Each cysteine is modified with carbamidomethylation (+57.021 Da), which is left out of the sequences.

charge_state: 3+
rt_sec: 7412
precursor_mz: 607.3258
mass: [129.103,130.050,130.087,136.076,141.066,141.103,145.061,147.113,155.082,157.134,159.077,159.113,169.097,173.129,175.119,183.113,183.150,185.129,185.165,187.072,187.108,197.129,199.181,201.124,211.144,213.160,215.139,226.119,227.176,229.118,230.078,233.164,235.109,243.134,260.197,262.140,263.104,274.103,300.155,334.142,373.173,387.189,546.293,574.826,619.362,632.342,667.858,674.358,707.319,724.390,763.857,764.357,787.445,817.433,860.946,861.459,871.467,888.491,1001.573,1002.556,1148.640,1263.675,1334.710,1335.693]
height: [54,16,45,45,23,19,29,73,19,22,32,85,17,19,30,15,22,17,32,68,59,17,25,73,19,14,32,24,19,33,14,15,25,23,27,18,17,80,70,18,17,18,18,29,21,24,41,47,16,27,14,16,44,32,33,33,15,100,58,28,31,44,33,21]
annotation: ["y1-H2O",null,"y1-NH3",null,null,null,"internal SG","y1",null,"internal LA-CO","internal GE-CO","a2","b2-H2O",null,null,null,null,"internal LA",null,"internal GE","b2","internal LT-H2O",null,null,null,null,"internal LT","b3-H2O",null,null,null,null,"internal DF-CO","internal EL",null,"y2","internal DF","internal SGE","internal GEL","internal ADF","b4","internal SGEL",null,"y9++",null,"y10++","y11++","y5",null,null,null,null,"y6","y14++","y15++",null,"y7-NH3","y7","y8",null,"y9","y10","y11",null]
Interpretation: VSGELADFLTIQRQDK
Conf.: 99%
Competing matches: nothing close
Modifications: none; Formula: C79H130N22O27; Theoretical neutral mass: 1818.9476 Da; Observed mass: 1818.956 Da; Order taken from the database: G3-E4, Q12-Q14

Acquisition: Species in the dataset: Caenorhabditis elegans and Homo sapiens. The peptides come from proteins digested with trypsin. Mass spectrometer Q Exactive HF, fragmentation HCD.